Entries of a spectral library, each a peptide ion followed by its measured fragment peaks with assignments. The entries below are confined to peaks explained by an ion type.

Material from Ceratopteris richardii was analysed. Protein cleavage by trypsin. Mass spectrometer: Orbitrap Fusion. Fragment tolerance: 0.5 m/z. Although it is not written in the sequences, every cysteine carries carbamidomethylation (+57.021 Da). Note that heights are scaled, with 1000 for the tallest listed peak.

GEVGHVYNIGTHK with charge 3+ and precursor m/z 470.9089
159.1;46 = a2
187.1;116 = b2
428.9;75 = b8 2+
442.2;365 = y4
443.3;104 = y4 M+1
462.4;583 = b5-H2O
463.5;82 = b5-H2O M+1
534.7;126 = y9 2+
555.4;95 = y5
561.2;125 = b6-H2O
563.3;485 = y10 2+
612.9;1000 = y11 2+
669.3;80 = y6
670.2;43 = y6 M+1
856.4;97 = b8
857.4;55 = b8 M+1
Confidence: firm

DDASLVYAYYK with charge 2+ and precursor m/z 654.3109
389.2;253 = b4
473.3;292 = y3
484.2;441 = b5-H2O
502.2;296 = b5
544.2;377 = y4
545.2;173 = y4 M+1
583.2;223 = b6-H2O
601.3;607 = b6
645.5;997 = parent-H2O 2+
707.4;1000 = y5
708.3;305 = y5 M+1
764.3;157 = b7
806.5;961 = y6
807.4;438 = y6 M+1
817.4;219 = b8-H2O
835.4;347 = b8
836.5;130 = b8 M+1
919.4;406 = y7
920.4;223 = y7 M+1
998.5;219 = b9
1006.5;375 = y8
1007.6;163 = y8 M+1
1077.7;166 = y9
Confidence: firm

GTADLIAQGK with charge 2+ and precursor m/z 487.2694
332.2;89 = y3
345.1;67 = b4
403.3;236 = y4
408.2;55 = y8 2+
458.2;176 = b5
478.0;1000 = parent-H2O 2+
516.3;201 = y5
517.3;64 = y5 M+1
553.2;111 = b6-H2O
571.3;128 = b6
624.3;73 = b7-H2O
629.4;81 = y6
642.4;61 = b7
744.3;413 = y7
745.3;74 = y7 M+1
770.4;165 = b8
771.4;60 = b8 M+1
815.5;94 = y8
Confidence: firm

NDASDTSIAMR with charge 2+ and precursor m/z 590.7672
370.2;134 = b4-H2O
377.2;147 = y3
503.3;166 = b5
533.7;400 = y10 2+
581.5;1000 = parent-H2O 2+
793.4;245 = y7
880.4;315 = y8
881.3;136 = y8 M+1
951.4;317 = y9
Confidence: firm